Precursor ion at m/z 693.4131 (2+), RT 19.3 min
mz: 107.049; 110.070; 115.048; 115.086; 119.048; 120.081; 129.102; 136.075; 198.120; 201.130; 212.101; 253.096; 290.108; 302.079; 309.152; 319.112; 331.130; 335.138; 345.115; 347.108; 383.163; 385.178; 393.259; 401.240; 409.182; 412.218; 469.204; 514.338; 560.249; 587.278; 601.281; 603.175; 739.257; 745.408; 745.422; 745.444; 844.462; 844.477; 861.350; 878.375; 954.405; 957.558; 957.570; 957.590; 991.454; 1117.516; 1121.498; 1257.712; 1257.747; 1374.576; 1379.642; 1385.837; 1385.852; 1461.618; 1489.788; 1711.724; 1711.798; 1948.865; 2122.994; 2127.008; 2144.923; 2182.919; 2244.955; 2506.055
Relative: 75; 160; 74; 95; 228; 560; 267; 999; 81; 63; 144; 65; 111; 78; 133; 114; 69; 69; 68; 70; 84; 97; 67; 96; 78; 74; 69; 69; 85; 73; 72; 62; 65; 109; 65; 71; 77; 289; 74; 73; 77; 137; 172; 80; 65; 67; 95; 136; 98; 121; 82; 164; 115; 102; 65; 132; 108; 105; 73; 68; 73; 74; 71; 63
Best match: KSNVIVALARDSL, 0.90
Monoisotopic mass: 1384.8038 Da
Matched intensity: 11%
Backbone bonds with an ion: 4 of 12
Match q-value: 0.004
Protein: Sortilin-related receptor (SORL1, Q92673)
Explained peaks: 198.120: b2-H2O, 412.218: b4-NH3, 745.422: y7, 844.477: y8, 957.570: y9, 1257.712: y12

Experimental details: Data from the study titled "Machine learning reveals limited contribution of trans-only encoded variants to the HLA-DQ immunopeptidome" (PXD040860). Sample origin: Homo sapiens. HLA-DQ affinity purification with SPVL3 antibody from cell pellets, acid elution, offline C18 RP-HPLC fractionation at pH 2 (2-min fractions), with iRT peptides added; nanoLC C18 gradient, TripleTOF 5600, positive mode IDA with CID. Sample details: run type: fraction series; strain: IHW09061; material: HLA-homozygous B lymphoblastoid cells; medium: RPMI with 15% fetal bovine serum and sodium pyruvate; extract: HLA-DQ-bound peptides (SPVL3 antibody affinity eluate); fraction: RP-HPLC fraction 23. Data were acquired on peptides that had not been treated with a protease. Measured on TripleTOF 5600.